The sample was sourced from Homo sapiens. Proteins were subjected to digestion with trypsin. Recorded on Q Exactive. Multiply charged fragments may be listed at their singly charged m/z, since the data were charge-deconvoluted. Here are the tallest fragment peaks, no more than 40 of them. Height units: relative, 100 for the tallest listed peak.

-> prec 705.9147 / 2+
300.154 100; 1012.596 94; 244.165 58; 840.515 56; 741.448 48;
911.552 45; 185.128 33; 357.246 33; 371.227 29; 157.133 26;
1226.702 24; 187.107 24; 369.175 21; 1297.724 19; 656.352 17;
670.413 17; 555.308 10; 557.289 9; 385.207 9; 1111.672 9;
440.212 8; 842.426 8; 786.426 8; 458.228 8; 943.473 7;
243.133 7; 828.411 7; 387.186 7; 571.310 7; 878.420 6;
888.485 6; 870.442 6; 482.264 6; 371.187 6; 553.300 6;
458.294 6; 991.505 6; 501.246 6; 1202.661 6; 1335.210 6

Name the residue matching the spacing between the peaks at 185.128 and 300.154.
The spacing of 115.026 matches aspartate (D), whose residue mass is 115.027.

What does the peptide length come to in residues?
Number of residues: 14.

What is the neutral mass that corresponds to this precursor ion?
Neutral mass: 1409.815 Da; formula: (m/z − 1.00728) × 2.

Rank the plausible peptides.
IADVTAVAEAILPK
Reliability: confident

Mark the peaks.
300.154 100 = b3; 1012.596 94 = y10; 244.165 58 = y2; 840.515 56 = y8; 741.448 48 = y7;
911.552 45 = y9; 185.128 33 = b2; 357.246 33 = y3; 371.227 29 = y7^2; 157.133 26 = a2;
1226.702 24 = y12; 187.107 24 = unknown; 369.175 21 = unknown; 1297.724 19 = y13; 656.352 17 = unknown;
670.413 17 = y6; 555.308 10 = unknown; 557.289 9 = unknown; 385.207 9 = int AEAI; 1111.672 9 = y11;
440.212 8 = unknown; 842.426 8 = unknown; 786.426 8 = unknown; 458.228 8 = unknown; 943.473 7 = unknown;
243.133 7 = unknown; 828.411 7 = unknown; 387.186 7 = int ADVT; 571.310 7 = b6; 878.420 6 = unknown;
888.485 6 = unknown; 870.442 6 = b9; 482.264 6 = b5-H2O; 371.187 6 = unknown; 553.300 6 = b6-H2O;
458.294 6 = unknown; 991.505 6 = unknown; 501.246 6 = unknown; 1202.661 6 = unknown; 1335.210 6 = unknown

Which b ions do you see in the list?
b2, b3, b6 and b9.

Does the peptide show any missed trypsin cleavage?
It has none.

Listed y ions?
y2, y3, y6, y7, y8, y9, y10, y11, y12 and y13.